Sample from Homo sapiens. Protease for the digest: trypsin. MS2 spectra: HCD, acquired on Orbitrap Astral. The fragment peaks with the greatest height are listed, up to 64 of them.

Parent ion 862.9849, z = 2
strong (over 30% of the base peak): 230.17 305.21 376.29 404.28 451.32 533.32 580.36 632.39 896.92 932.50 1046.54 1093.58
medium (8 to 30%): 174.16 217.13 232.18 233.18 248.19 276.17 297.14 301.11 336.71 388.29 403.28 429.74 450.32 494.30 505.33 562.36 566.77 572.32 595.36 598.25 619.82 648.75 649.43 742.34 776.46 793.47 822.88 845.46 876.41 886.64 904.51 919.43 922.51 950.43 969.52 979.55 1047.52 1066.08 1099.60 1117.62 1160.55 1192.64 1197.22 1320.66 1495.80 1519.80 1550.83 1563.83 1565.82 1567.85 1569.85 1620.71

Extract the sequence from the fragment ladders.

The precursor m/z of 862.9849 at charge 2+ translates to a neutral mass of 1723.955 Da.

y-ion series, C-terminus onward, starting at 19.018 (water plus a proton):
y1 451.32: +432.30 = K(+304.21)
y2 580.36: +129.04 = E
y4 793.47: +213.11 = possibly G + R, or N + V
y5 922.51: +129.04 = E
y6 979.55: +57.04 = G
y7 1093.58: +114.03 = N
y8 1192.64: +99.06 = V
MH+ exceeds the last y ion by 532.32, corresponding to possibly D + L/I, or E + V, after taking off the terminal +304.21

b series read N-terminus first; origin at a proton (1.007):
b1 404.28: +403.27 = V with the terminal +304.21
b2 533.32: +129.04 = E
b3 632.39: +99.07 = V
b 932.50: +300.11 = possibly H + Y, or N + W
b 1046.54: +114.04 = N
Between the last b ion and the whole peptide (MH+ - H2O): 660.41 = a gap that this step does not resolve

Given the precursor mass, the b ion at 1046.54 and the y ion at 580.36 break bonds that are 99.07 apart: V

With a calculated mass of 1723.960 Da, (+304.21)-VEVNGENVEK(+304.21) is the matched peptide.

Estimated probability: 99%
Peak labels:
int NGE	301.11
whole tag	305.21
a1	376.29
b1	404.28
y1	451.32
a2	505.33
b2	533.32
y2	580.36
b3	632.39
y4	793.47
y5-H2O	904.51
y5	922.51
b6	932.50
y6	979.55
b7	1046.54
y7	1093.58
y8	1192.64